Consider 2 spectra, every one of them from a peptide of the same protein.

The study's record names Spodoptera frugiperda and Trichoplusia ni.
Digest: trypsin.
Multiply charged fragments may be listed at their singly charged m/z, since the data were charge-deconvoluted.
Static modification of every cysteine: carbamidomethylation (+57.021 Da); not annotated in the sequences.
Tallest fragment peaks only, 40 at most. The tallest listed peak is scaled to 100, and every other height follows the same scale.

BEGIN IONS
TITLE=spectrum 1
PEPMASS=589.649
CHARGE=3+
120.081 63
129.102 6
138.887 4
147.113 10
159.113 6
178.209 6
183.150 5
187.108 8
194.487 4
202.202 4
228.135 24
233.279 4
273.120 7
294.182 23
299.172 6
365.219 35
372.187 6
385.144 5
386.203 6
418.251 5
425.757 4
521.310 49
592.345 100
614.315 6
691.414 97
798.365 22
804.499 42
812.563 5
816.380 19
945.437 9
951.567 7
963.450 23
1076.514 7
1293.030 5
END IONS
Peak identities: 147.113 [y1 +K], 294.182 [y2 +F], 365.219 [y3 +A], 521.310 [y5 +GV], 592.345 [y6 +A], 691.414 [y7 +V], 804.499 [y8 +L], 951.567 [y9 +F], 187.108 [b2 +VS], 372.187 [b5 +GGA], 614.315 [b7 +LE], 816.380 [b9 +DS], 963.450 [b10 +F], 129.102 [y1-H2O], 798.365 [b9-H2O], 945.437 [b10-H2O], 159.113 [a2], 228.135 [int VAG], 273.120 [int SGGA], 299.172 [int GGAL], 120.081 [immonium F]
Suggested sequence: VSGGALEDSFLVAGVAFK
Certainty: confident
Next best: none close

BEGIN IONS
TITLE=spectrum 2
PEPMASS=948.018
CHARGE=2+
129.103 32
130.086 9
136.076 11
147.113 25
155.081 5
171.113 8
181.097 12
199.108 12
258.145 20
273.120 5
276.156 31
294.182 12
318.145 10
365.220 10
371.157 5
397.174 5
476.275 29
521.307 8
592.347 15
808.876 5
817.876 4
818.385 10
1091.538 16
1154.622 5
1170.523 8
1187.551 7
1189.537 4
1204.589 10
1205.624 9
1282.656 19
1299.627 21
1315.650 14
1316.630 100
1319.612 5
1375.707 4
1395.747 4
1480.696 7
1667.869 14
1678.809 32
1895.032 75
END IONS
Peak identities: 147.113 [y1 +K], 294.182 [y2 +F], 365.220 [y3 +A], 521.307 [y5 +GV], 592.347 [y6 +A], 1395.747 [y13], 1667.869 [y17], 1091.538 [b11], 129.103 [y1-H2O], 130.086 [y1-NH3], 1895.032 [p], 273.120 [int SGGA]
Suggested sequence: KVSGGALEDSFLVAGVAFK
Certainty: confident
Next best: none close

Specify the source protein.
T-complex protein 1 subunit eta (LOC113507248, A0A7E5WZQ1, Trichoplusia ni).

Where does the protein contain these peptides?
KVSGGALEDSFLVAGVAFK (199-217), VSGGALEDSFLVAGVAFK (200-217).

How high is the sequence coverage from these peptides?
The peptides include 19 of the 544 residues of the protein (3%).